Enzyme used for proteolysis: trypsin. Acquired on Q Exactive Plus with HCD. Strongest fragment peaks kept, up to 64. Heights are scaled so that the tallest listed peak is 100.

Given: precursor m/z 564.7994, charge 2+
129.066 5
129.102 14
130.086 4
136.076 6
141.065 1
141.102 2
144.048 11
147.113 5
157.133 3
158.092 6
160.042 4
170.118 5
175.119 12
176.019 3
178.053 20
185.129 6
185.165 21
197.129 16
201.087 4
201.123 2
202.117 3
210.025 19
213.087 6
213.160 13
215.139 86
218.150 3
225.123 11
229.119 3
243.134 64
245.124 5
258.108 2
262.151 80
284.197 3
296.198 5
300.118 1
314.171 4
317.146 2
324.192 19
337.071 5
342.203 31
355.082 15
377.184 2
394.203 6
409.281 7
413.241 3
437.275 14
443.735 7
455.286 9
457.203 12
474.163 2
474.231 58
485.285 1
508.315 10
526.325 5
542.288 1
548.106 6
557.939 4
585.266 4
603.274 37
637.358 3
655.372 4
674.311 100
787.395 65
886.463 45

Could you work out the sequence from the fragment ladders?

For precursor m/z 564.7994 and charge 2+: neutral mass 1127.584 Da.

The y ladder begins at 19.018 (water plus a proton) and is read from the C-terminus:
y1 175.119: +156.101 = R
y2 262.151: +87.032 = S
y4 474.231: +212.080 = a gap, perhaps D + P
y5 603.274: +129.043 = E
y6 674.311: +71.037 = A
y7 787.395: +113.084 = L/I
y8 886.463: +99.068 = V
Delta (MH+ - last y): 242.13 = a gap, perhaps E + L/I, or K + N

The b-ion series, read from the N-terminus, with a start of 1.007 (one proton):
b2 243.134: +242.127 = a gap, perhaps E + L/I, or K + N
b3 342.203: +99.069 = V
b4 455.286: +113.083 = L/I
b5 526.325: +71.039 = A
b6 655.372: +129.047 = E

So far the sequence reads [gap 242.127]VLAE[gap 212.080]SR, with masses in place of the unread parts. Any L could be I.

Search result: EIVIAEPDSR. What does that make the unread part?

242.127 Da is EI, whose residues add up to 242.127.
212.080 Da is PD, whose residues add up to 212.080.
The whole peptide comes to 1127.582 Da, against 1127.584 measured.

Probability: 0.99
Fragment annotation: 175.119 y1; 262.151 y2; 474.231 y4; 603.274 y5; 674.311 y6; 787.395 y7; 394.203 y7 2+; 886.463 y8; 443.735 y8 2+; 243.134 b2; 342.203 b3; 455.286 b4; 526.325 b5; 655.372 b6; 158.092 y1-NH3; 245.124 y2-NH3; 457.203 y4-NH3; 585.266 y5-H2O; 225.123 b2-H2O; 324.192 b3-H2O; 437.275 b4-H2O; 508.315 b5-H2O; 637.358 b6-H2O; 215.139 a2; 157.133 internal IA-CO; 185.129 internal IA; 185.165 internal IV-CO; 201.087 internal AE; 213.087 internal PD; 213.160 internal IV; 284.197 internal VIA; 300.118 internal PDS; 314.171 internal IAE; 413.241 internal VIAE